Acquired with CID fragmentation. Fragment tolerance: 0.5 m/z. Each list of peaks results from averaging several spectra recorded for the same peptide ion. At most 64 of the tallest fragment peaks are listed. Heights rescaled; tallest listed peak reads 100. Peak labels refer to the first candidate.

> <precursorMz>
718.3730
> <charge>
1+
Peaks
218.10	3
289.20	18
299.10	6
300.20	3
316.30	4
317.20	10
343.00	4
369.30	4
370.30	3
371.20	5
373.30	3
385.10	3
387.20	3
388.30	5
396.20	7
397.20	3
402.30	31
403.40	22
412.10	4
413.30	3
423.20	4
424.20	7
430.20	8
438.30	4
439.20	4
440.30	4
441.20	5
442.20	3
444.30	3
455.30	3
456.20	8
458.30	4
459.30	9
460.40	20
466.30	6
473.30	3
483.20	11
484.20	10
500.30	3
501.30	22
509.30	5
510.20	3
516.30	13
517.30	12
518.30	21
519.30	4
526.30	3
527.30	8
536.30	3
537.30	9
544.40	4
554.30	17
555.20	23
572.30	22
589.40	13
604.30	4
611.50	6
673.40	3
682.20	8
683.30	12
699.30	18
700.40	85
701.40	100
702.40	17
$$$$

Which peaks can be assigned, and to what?
mz,ion
289.20,y3 +AAK
402.30,y4 +I
317.20,b3 +NSD
430.20,b4 +I
501.30,b5 +A
572.30,b6 +A
483.20,b5-H2O
554.30,b6-H2O
700.40,parent-H2O
701.40,parent-NH3

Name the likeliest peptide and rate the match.
NSDIAAK
Estimated probability: 99%

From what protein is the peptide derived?
Fumarate hydratase class I, aerobic (fumA, P0AC33), residues 93 to 99.

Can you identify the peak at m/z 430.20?
What appears at m/z 430.20 is b4, namely the first 4 residues (NSDI), charge 1+.